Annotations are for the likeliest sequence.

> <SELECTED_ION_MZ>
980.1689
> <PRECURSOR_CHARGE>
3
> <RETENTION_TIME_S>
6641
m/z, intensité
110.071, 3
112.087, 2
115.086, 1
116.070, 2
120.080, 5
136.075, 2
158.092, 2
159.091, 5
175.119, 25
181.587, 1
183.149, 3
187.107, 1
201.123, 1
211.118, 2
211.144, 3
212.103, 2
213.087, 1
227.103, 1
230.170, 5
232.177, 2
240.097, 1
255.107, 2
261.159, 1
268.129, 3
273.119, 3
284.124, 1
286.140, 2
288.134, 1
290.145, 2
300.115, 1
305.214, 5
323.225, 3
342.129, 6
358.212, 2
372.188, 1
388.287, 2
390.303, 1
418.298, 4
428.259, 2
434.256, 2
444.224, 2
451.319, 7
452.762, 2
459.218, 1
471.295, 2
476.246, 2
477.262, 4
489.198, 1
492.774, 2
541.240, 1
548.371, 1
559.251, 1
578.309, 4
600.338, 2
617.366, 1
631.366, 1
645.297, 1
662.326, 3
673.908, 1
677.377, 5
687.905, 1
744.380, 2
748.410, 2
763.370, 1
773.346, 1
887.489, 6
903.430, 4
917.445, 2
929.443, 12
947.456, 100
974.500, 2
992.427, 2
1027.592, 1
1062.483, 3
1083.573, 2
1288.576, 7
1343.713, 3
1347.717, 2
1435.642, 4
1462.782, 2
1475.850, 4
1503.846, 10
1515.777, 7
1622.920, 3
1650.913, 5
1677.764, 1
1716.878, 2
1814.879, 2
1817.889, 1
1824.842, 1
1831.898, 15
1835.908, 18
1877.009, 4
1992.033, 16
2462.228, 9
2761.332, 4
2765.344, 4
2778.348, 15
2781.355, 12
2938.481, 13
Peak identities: 175.119: y1 +R, 290.145: y2 +D, 476.246: y4 +SV, 662.326: y5 +W, 763.370: y6 +T, 947.456: y8 +PS, 1062.483: y9 +D, 1288.576: y11 +PE, 1435.642: y12 +F, 1677.764: y14 +LE, 1824.842: y15 +F, 2462.228: y21, 477.262: b2 +(tmtpro)-GD, 578.309: b3 +T, 677.377: b4 +V, 748.410: b5 +A, 452.762: b6++ +R, 631.366: b9++ +PLF, 687.905: b10++ +L, 1503.846: b11 +E, 1650.913: b12 +F, 1877.009: b14 +PE, 1992.033: b15 +D, 158.092: y1-NH3, 273.119: y2-NH3, 372.188: y3-NH3, 459.218: y4-NH3, 645.297: y5-NH3, 929.443: y8-H2O, 887.489: b6-NH3, 492.774: b7-NH3++, 1475.850: a11, 1622.920: a12, 2938.481: parent, 183.149: int(PL-CO), 187.107: int(SV), 201.123: int(TV), 211.144: int(PL), 213.087: int(DP), 227.103: int(PE), 261.159: int(LF), 268.129: int(PST-H2O), 286.140: int(PST), 288.134: int(TW), 342.129: int(PED), 358.212: int(PLF), 428.259: int(TVAR), 471.295: int(PLFL), 489.198: int(FPED), 559.251: int(PSTWS), 600.338: int(PLFLE), 112.087: R-NH3 immonium, 120.080: F immonium, 159.091: W immonium, 305.214: whole tag
Match: (tmtpro)-GDTVARPLFLEFPEDPSTWSVDR (confidence 99%)
Elemental formula: C127[13C]7H201N31[15N]2O41; Precursor mass error: +0.5 ppm; Intensity explained: 67%; Bonds covered: 17 of 22; Organism: Mus musculus

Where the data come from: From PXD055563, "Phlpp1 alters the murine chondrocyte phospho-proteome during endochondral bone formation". The sample originates from Mus musculus. Conditions of this sample: material: chondrocytes; extract: total protein (unenriched); fraction: 02. Digested with trypsin. Source instrument: Orbitrap Fusion Lumos.